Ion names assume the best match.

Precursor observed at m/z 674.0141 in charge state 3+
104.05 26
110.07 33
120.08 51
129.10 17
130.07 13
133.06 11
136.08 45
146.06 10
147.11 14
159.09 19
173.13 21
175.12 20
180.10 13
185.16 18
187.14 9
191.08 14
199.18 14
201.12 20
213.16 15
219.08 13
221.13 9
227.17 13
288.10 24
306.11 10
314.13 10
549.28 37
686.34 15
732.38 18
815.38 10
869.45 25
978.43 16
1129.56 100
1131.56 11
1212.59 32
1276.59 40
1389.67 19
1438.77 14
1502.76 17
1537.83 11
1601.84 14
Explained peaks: 175.12 y1 +R | 732.38 y6 | 869.45 y7 +H | 1129.56 y9 +PY | 1276.59 y10 +M[+15.9949] | 1389.67 y11 +I | 1502.76 y12 +L | 1601.84 y13 +V | 219.08 b2 +MS | 306.11 b3 +S | 1212.59 y10-CH4SO | 686.34 y11-H2O²⁺ | 1438.77 y12-CH4SO | 1537.83 y13-CH4SO | 288.10 b3-H2O | 191.08 a2 | 173.13 int. SL-CO | 185.16 int. LV-CO | 199.18 int. LI-CO | 201.12 int. SL | 213.16 int. LV | 227.17 int. LI | 104.05 Imm-M | 110.07 Imm-H | 136.08 Imm-Y
Ranked matches: {"MSSLVLIM[+15.9949]PYHVESLER": 0.99}
Monoisotopic mass: 2019.0169 Da | Error: +1.8 ppm | Intensity explained: 70% | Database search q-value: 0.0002 | Source protein: Serpin H1 (serpinh1a, A8WFU6) | Position in protein: 249-265 | Taxon: Danio rerio | Neutral mass: 2019.020 Da

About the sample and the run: The material is from Danio rerio. Experimental condition: material: larval heads. Digestion protease: trypsin. What were the spectra measured on? Q Exactive. These are deconvoluted peaks, so an ion of higher charge, the precursor included, can appear at its 1+ m/z.